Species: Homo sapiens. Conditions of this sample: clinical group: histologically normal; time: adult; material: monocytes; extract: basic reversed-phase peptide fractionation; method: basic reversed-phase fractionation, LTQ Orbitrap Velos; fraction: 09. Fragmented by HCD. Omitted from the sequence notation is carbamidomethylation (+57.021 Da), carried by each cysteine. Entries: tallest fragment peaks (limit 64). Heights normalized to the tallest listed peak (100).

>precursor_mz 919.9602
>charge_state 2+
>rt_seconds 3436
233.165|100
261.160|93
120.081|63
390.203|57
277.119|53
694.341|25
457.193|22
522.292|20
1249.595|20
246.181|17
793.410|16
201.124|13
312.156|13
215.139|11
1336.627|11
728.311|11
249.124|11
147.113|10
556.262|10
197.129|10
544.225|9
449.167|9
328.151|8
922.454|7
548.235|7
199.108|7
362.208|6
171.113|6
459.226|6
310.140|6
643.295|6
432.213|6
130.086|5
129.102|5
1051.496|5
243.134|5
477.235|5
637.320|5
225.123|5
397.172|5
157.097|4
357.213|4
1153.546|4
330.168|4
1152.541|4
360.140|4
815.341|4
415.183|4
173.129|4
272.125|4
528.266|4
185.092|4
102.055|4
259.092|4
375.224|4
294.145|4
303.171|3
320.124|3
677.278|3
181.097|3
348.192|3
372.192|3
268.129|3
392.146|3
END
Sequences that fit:
1) IFEISPTEEVGDFEVK: 0.99
Precursor error: +4.0 ppm | Protein match: Ras GTPase-activating-like protein IQGAP1 (IQGAP1, P46940) | Species: Homo sapiens | Observed mass: 1837.906 Da
Matched peaks:
- 102.055: immonium E
- 120.081: immonium F
- 129.102: y1-H2O
- 130.086: y1-NH3
- 147.113: y1
- 157.097: internal VG
- 171.113: internal PT-CO
- 173.129: internal IS-CO
- 181.097: internal PT-H2O
- 185.092: internal SP
- 199.108: internal PT
- 201.124: internal IS
- 215.139: internal EI-CO
- 225.123: internal EI-H2O
- 233.165: a2
- 243.134: internal EI
- 246.181: y2
- 249.124: internal FE-CO
- 259.092: internal EE
- 261.160: b2
- 272.125: internal VGD
- 277.119: internal FE
- 310.140: internal PTE-H2O
- 312.156: internal EIS-H2O
- 320.124: internal GDF
- 328.151: internal PTE
- 330.168: internal EIS
- 357.213: y3-H2O
- 360.140: internal TEE
- 362.208: a3
- 372.192: b3-H2O
- 375.224: y3
- 390.203: b3
- 392.146: internal DFE
- 415.183: internal SPTE
- 449.167: internal GDFE
- 457.193: internal PTEE
- 477.235: internal FEIS
- 522.292: y4
- 556.262: internal PTEEV
- 637.320: y5
- 694.341: y6
- 793.410: y7
- 922.454: y8
- 1051.496: y9
- 1152.541: y10
- 1153.546: y10 isotope
- 1249.595: y11
- 1336.627: y12